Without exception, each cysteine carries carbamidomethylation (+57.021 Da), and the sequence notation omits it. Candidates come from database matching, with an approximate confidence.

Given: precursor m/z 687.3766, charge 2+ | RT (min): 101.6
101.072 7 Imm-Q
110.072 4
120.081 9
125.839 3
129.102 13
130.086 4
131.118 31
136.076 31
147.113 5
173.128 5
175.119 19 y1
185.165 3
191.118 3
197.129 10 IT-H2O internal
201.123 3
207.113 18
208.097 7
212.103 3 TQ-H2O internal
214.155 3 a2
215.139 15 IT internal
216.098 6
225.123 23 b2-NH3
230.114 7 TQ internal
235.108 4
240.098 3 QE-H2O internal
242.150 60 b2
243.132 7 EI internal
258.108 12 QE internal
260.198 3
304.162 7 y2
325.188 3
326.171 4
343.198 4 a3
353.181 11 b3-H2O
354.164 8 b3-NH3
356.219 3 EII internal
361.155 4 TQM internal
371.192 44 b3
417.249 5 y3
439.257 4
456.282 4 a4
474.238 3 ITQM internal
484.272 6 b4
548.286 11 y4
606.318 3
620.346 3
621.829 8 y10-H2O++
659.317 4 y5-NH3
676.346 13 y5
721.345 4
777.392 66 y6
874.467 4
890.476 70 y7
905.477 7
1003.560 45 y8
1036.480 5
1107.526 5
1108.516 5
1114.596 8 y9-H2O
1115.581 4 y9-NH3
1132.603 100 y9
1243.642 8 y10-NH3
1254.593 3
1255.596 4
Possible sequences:
1) LQEIITQMIER [99%]
Calculated monoisotopic mass: 1372.7384 Da
Error: +0.2 ppm
Bond coverage: 9 of 10
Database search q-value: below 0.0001
Neutral mass: 1372.739 Da
Residues whose order the peaks leave open: L1-Q2

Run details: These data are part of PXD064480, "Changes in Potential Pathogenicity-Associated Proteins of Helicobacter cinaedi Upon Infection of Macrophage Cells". Species of origin: Helicobacter cinaedi CCUG 18818 = ATCC BAA-847. Experimental condition: strain: ATCC BAA-847. enzyme=trypsin. Data acquired on Q Exactive HF.